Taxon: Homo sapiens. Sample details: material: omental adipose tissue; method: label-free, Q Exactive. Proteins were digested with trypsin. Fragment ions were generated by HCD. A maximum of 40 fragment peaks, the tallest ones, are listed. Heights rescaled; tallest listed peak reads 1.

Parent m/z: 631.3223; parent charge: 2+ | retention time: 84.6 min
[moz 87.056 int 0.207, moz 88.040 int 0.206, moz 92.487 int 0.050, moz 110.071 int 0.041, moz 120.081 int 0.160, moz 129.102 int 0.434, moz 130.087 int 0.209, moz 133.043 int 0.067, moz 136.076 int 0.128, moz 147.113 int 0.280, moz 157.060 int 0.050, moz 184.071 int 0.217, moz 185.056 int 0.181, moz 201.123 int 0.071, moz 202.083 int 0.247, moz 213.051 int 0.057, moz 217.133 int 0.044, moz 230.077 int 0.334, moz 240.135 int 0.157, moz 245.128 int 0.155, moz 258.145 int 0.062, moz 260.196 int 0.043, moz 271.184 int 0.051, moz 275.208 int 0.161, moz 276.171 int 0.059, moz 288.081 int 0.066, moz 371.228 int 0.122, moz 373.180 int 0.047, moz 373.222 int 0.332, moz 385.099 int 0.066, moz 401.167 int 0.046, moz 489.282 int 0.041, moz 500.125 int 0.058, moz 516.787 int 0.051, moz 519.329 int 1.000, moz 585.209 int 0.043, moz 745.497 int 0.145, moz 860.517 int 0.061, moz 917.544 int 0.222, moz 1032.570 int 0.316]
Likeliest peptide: NDN[Deamidated]GDLLPFKK [0.99]
PTMs: deamidation on N3
Monoisotopic mass: 1260.6350 Da
Precursor mass error: -3.9 ppm
Bond coverage: 7 of 10
Protein match: 1-acyl-sn-glycerol-3-phosphate acyltransferase beta (AGPAT2, O15120)
Location: 176-186
Organism: Homo sapiens
Neutral mass: 1260.630 Da
Stretches of unproven order: N1-D2, P8-F9
Assignments: [(147.113, "y1"), (275.208, "y2"), (519.329, "y4"), (745.497, "y6"), (860.517, "y7"), (917.544, "y8"), (1032.570, "y9"), (516.787, "y9++"), (230.077, "b2"), (129.102, "y1-H2O"), (130.087, "y1-NH3"), (213.051, "b2-NH3"), (385.099, "b4-NH3"), (500.125, "b5-NH3"), (87.056, "a1"), (202.083, "a2"), (217.133, "internal PF-CO"), (245.128, "internal PF"), (276.171, "internal FK"), (288.081, "internal DN[Deamidated]G"), (373.222, "internal PFK"), (401.167, "internal N[Deamidated]GDL"), (88.040, "D immonium"), (120.081, "F immonium")]